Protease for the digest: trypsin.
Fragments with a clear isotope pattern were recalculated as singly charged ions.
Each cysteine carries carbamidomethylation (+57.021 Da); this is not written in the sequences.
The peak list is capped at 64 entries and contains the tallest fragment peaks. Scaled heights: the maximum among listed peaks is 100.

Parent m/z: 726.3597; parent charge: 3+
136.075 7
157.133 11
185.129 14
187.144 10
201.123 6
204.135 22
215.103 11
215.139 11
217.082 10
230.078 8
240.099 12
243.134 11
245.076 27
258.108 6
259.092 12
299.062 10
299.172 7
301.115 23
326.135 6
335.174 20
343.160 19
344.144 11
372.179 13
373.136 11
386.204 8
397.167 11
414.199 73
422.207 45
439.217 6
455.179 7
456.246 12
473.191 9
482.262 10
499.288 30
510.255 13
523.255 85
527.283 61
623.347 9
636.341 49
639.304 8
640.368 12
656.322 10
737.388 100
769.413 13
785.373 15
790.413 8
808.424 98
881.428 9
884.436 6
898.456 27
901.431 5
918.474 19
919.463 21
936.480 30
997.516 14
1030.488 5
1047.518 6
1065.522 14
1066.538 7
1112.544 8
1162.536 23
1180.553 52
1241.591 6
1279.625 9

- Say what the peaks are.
  737.388: y7; 808.424: y8; 523.255: y5; 414.199: b4; 527.283: b5; 1180.553: y11; 636.341: y6; 422.207: y4; 499.288: a5; 936.480: y9; 245.076: int. DE; 898.456: b8; 301.115: int. AND; 1162.536: y11-H2O; 204.135: y2; 919.463: y9-NH3; 335.174: y3; 918.474: y9-H2O; 343.160: int. NDI; 185.129: b2; 1065.522: y10; 997.516: b9; 372.179: int. IEE; 769.413: b7; 510.255: b5-NH3; 240.099: int. EQ-H2O; 259.092: int. EE; 456.246: int. NDII; 640.368: b6; 344.144: int. EVD; 243.134: int. IE; 215.139: int. TI; 157.133: a2; 373.136: int. DEQ; 215.103: int. VD; 187.144: int. TI-CO; 217.082: int. DE-CO; 623.347: b6-NH3; 881.428: b8-NH3; 1279.625: y12; 473.191: int. EEVD; 790.413: y8-H2O; 230.078: int. ND; 386.204: a4; 1112.544: b10; 299.172: b3; 1047.518: y10-H2O; 258.108: int. EQ; 1241.591: b11; 326.135: int. EVD-H2O

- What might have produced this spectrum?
  #1 IANDIIEEVDEQATITSMGK: 99%

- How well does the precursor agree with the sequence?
  From the calculated m/z, 726.3596, an error of +0.2 ppm follows.

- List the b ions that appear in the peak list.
  b2, b3, b4, b5, b6, b7, b8, b9, b10 and b11.

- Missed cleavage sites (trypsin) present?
  No, none.